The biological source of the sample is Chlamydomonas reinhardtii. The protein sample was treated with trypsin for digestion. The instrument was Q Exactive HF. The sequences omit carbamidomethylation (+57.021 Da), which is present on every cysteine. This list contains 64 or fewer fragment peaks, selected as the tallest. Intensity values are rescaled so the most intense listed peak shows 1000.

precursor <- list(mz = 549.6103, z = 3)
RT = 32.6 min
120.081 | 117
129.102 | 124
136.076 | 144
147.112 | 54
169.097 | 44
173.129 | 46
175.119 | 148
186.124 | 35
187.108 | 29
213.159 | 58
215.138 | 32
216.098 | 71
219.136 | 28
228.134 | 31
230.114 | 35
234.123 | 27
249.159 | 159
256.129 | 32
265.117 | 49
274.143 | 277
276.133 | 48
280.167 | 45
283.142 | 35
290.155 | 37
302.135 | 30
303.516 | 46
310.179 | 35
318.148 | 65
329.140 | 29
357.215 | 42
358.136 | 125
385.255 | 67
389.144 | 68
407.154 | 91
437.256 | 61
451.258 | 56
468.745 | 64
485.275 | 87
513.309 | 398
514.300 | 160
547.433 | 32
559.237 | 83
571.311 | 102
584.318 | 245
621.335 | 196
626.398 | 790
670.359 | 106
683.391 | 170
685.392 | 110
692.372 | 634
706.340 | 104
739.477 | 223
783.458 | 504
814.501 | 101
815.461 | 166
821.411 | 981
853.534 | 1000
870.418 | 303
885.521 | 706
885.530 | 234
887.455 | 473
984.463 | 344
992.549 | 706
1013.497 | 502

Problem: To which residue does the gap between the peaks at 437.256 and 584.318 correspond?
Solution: Peak-to-peak difference 147.062; matches phenylalanine (F), residue mass 147.068.

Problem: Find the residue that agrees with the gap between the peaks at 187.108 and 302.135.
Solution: Between the peaks lies a gap of 115.027, matching aspartate (D), for which the residue mass is 115.027.

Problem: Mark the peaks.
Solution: 175.12 [y1 +R], 437.26 [y3 +YV], 584.32 [y4 +F], 683.39 [y5 +V], 1013.50 [y8 +NDT], 571.31 [y9^2 +K], 187.11 [b2 +VS], 302.14 [b3 +D], 169.10 [b2-18], 274.14 [a3], 120.08 [immonium F], 136.08 [immonium Y]

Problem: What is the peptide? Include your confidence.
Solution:
1. VSDFGKNDTVFYVR (confidence 99%)

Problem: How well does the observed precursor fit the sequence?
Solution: Using the theoretical m/z of 549.6106, one obtains an error of -0.6 ppm.

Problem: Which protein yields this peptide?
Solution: 60S ribosomal export protein NMD3 (CHLRE_15g640250v5, A0A2K3CWM0), residues 396 to 409 (not unique: other genes encoding it, 1).